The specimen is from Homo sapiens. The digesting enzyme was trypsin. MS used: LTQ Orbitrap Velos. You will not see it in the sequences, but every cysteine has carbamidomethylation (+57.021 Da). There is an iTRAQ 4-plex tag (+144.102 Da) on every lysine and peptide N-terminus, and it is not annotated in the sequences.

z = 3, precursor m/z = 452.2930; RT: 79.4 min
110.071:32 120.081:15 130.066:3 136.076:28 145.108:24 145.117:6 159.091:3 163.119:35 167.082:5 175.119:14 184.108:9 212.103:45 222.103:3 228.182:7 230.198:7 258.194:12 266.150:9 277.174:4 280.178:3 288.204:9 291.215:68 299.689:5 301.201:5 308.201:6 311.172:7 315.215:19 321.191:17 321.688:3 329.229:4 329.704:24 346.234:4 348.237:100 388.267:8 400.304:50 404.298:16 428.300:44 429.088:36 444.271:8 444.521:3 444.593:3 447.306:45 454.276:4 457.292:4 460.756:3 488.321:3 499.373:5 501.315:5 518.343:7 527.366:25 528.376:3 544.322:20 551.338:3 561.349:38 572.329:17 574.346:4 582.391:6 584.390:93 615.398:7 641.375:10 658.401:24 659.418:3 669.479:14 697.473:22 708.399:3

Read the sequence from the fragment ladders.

From precursor m/z 452.2930 and charge 3+, the neutral mass comes to 1353.857 Da.

y-ion ladder, read starting at the C-terminus, from H2O plus a proton (19.018):
y1 291.215: +272.197 = K(+144.10)
y2 348.237: +57.022 = G
y3 447.306: +99.069 = V
y4 561.349: +114.043 = N
y5 658.401: +97.052 = P
Subtract the last y ion from the whole peptide (MH+): 696.46 = residues left unassigned

b ions read from the N-terminal end; the starting point is a proton (1.007):
b1 258.194: +257.187 = L/I with the terminal +144.10
b2 315.215: +57.021 = G
b3 428.300: +113.085 = L/I
b4 527.366: +99.066 = V
b5 584.390: +57.024 = G
b6 697.473: +113.083 = L/I

With a calculated mass of 1353.859 Da, IGIVGLPNVGK is the matched peptide. Telling L from I takes more than these masses.

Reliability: 99%
Fragment matches: 184.108 -> internal-PN-CO, 212.103 -> internal-PN, 230.198 -> a1, 258.194 -> b1, 291.215 -> y1, 311.172 -> internal-PNV, 315.215 -> b2, 321.191 -> y5-NH3++, 329.704 -> y5++, 348.237 -> y2, 400.304 -> a3, 428.300 -> b3, 447.306 -> y3, 499.373 -> a4, 527.366 -> b4, 544.322 -> y4-NH3, 561.349 -> y4, 584.390 -> b5, 641.375 -> y5-NH3, 658.401 -> y5, 669.479 -> a6, 697.473 -> b6